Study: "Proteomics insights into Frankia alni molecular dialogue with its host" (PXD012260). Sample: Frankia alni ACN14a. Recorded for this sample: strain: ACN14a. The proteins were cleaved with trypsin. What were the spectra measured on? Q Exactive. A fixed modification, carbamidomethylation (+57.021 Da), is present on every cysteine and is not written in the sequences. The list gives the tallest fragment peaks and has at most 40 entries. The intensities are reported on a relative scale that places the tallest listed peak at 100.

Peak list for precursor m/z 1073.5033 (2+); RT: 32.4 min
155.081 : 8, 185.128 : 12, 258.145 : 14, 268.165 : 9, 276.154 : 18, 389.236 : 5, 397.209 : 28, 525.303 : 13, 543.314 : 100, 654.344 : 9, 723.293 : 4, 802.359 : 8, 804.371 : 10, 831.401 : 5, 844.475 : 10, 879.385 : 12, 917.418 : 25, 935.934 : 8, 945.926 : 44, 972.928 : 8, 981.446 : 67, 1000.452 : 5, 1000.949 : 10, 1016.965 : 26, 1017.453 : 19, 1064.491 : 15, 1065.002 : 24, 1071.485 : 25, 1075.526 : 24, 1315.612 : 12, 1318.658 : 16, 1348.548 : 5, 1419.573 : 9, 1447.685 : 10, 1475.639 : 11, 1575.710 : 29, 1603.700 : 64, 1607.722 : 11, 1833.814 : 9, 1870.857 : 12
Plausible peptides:
- IAAGPECESRPFCQPGLEK	0.99
Chemical formula: C91H144N26O30S2; Error: -2.9 ppm; Intensity explained: 94%; Backbone bonds with an ion: 14 of 18; Precursor neutral mass: 2144.992 Da
Fragment ions:
y2 276.154
y3 389.236
y5 543.314
y7 831.401
y9 1075.526
y11 1318.658
y12 1447.685
y13 1607.722
y13 2+ 804.371
y15 1833.814
y15 2+ 917.418
y16 2+ 945.926
y17 2+ 981.446
y18 2+ 1016.965
b2 185.128
b10 1071.485
b12 1315.612
b13 1475.639
b14 1603.700
b14 2+ 802.359
b16 2+ 879.385
b17 1870.857
b17 2+ 935.934
b18 2+ 1000.452
y2-H2O 258.145
y5-H2O 525.303
y6-NH3 654.344
y17-NH3 2+ 972.928
a14 1575.710
parent-H2O 2+ 1064.491
parent-NH3 2+ 1065.002
internal GP 155.081
internal PGL 268.165
internal PGLE 397.209
b18 2+ iso1 1000.949